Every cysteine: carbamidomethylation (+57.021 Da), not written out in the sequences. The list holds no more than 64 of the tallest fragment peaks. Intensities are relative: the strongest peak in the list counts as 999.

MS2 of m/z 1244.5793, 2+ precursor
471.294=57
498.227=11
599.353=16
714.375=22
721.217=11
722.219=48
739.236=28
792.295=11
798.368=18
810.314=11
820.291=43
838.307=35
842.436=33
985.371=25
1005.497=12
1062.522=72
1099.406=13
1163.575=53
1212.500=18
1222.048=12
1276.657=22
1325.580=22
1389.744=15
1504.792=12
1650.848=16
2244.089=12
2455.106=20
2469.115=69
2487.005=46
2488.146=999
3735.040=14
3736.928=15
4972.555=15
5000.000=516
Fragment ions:
471.294	y_5
599.353	y_6
714.375	y_7
842.436	y_8
1005.497	y_9
1062.522	y_10
1163.575	y_11
1276.657	y_12
1389.744	y_13
1650.848	y_15
2244.089	y_20
739.236	b_6
838.307	b_7
985.371	b_8
1099.406	b_9
1212.500	b_10
1325.580	b_11
721.217	b_6-H2O
722.219	b_6-NH3
820.291	b_7-H2O
810.314	a_7
2488.146	precursor
Sequence: EDGCNYVFNLLTGYQDQPAGVK [99%]
Modified residues: only the fixed ones
Observed mass: 2487.144 Da
Order not shown by the fragments: E1-D2, G3-Y6, P18-K22

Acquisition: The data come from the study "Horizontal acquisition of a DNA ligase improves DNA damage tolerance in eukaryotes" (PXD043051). The sample originates from Adineta vaga. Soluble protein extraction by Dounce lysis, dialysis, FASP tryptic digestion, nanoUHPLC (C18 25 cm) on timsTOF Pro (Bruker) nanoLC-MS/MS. The sample: material: whole animal soluble protein extract. Digestion protease: trypsin. These spectra were measured on timsTOF Pro.